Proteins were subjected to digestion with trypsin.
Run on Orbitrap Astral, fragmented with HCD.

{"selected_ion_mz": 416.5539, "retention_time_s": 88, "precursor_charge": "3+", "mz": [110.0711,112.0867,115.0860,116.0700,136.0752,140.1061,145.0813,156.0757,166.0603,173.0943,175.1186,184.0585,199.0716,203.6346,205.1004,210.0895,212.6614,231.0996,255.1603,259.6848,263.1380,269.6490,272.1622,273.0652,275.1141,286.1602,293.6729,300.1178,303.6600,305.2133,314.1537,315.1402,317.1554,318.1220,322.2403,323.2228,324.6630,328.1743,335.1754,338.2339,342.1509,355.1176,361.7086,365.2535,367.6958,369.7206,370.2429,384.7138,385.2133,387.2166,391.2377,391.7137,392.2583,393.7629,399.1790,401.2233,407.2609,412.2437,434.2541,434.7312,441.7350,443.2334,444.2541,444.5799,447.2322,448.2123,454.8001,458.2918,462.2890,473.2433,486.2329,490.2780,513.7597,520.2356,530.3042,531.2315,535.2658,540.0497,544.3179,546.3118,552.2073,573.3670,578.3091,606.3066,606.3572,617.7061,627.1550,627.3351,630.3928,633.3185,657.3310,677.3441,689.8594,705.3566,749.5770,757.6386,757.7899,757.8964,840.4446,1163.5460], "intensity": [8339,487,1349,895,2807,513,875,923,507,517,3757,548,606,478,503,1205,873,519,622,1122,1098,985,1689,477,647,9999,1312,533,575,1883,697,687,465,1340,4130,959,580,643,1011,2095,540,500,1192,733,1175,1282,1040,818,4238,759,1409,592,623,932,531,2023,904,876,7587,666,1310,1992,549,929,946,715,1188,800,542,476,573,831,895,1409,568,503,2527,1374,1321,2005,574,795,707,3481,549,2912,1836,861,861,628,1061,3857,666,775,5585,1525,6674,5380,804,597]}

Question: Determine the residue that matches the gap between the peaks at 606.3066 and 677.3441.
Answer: The residue matching the gap of 71.0375 is alanine (A), residue mass 71.0371.

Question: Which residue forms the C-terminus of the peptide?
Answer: R = arginine.

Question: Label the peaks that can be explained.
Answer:
  175.1186 y1
  535.2658 y4
  606.3066 y5
  303.6600 y5^2
  677.3441 y6
  434.2541 b1
  286.1602 b2^2
  318.1220 y2-17
  391.7137 b5-18^2
  272.1622 internal-ASL
  110.0711 H immonium
  112.0867 R-17 immonium
  305.2133 cleaved tag

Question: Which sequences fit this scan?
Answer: (+304.21)-EHAASLC(+57.02)R (confidence 95%)

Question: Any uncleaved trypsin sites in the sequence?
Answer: Zero missed sites.

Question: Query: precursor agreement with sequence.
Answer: The theoretical value, m/z 416.5544, yields a relative error of -1.1 ppm.

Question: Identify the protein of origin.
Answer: COMM domain-containing protein 4 (COMMD4, Q9H0A8), residues 101 to 108.